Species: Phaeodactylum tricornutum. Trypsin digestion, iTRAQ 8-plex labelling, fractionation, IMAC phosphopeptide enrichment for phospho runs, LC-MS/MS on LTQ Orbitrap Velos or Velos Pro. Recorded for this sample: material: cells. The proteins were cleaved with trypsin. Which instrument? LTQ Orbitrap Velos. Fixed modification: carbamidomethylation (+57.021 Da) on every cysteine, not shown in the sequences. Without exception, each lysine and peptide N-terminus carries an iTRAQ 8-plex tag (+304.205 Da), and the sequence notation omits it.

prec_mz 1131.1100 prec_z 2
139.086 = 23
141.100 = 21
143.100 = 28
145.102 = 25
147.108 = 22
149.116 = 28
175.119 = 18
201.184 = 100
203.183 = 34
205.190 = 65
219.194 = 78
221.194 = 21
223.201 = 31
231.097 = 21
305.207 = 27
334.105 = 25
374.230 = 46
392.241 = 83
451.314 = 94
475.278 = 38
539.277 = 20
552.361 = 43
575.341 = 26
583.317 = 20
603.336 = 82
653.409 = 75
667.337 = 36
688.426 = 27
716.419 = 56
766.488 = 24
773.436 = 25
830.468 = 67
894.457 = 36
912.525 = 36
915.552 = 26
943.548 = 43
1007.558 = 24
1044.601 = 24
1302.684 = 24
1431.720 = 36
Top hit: SM[Oxidation]QLGGITEEEITTK
How sure: 0.99
Modified residues: oxidation on M2; Formula: C82[13C]14H165N23[15N]2O34S; Calculated monoisotopic mass: 2260.2082 Da; Bond coverage: 8 of 14; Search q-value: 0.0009
Peak annotations: 451.314 y1, 552.361 y2, 653.409 y3, 766.488 y4, 392.241 b1, 539.277 b2, 667.337 b3, 894.457 b6, 475.278 b2-CH4SO, 603.336 b3-CH4SO, 716.419 b4-CH4SO, 773.436 b5-CH4SO, 943.548 b7-CH4SO, 1431.720 b11-CH4SO